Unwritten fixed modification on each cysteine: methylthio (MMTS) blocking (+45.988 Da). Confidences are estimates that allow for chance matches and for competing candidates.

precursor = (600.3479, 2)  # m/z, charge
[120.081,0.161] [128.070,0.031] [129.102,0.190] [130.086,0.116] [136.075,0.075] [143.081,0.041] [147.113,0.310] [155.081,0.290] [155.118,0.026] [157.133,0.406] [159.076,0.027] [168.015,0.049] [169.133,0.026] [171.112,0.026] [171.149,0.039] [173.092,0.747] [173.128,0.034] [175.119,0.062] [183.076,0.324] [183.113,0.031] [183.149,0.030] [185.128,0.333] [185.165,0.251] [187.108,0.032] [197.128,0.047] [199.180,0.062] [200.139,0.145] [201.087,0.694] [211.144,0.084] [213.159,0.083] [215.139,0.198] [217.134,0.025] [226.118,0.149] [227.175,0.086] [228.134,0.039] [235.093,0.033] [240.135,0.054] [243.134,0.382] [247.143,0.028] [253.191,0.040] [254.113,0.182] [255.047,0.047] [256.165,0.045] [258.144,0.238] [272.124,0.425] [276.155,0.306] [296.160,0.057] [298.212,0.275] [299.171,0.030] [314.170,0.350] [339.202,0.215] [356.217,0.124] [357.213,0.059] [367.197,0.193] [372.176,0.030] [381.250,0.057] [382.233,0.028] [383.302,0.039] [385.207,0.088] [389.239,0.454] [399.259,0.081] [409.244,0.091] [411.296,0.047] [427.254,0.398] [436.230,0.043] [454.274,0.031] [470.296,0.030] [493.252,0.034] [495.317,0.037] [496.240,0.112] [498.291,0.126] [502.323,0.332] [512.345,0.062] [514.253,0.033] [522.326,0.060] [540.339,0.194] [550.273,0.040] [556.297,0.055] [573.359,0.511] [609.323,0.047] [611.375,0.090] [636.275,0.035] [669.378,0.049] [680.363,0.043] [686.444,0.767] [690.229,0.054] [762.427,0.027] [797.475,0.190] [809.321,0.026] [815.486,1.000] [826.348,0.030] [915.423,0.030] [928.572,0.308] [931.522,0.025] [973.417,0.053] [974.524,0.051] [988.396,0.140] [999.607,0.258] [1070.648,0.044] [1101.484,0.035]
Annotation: y1 +K at 147.113, y2 +E at 276.155, y3 +L at 389.239, y4 +L at 502.323, y5 +A at 573.359, y6 +L at 686.444, y7 +E at 815.486, y8 +L at 928.572, y9 +A at 999.607, y10 +A at 1070.648, b2 +EA at 201.087, b3 +A at 272.124, b4 +L at 385.207, b5 +E at 514.253, y1-H2O at 129.102, y1-NH3 at 130.086, y2-H2O at 258.144, y7-H2O at 797.475, b2-H2O at 183.076, b3-H2O at 254.113, b4-H2O at 367.197, b5-H2O at 496.240, b6-H2O at 609.323, b7-H2O at 680.363, a2 at 173.092, a4 at 357.213, AA internal at 143.081, AL-CO internal at 157.133, AL internal at 185.128, LL-CO internal at 199.180, LE-CO internal at 215.139, LL internal at 227.175, LE internal at 243.134, AAL internal at 256.165, ALE-H2O internal at 296.160, LAL internal at 298.212, ALE internal at 314.170, LEL internal at 356.217, LALL internal at 411.296, ALEL internal at 427.254
Candidate: EAALELALLEK
Conf.: very high
Modified residues: none | Molecular formula: C54H94N12O18 | Monoisotopic mass: 1198.6809 Da | Bond coverage: 10 of 10 | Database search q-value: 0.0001 | Stretches of unproven order: none

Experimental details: Sampled organism(s): Marchantia polymorpha. The proteins underwent trypsin digestion. Run on Orbitrap Exploris 480, fragmented with HCD.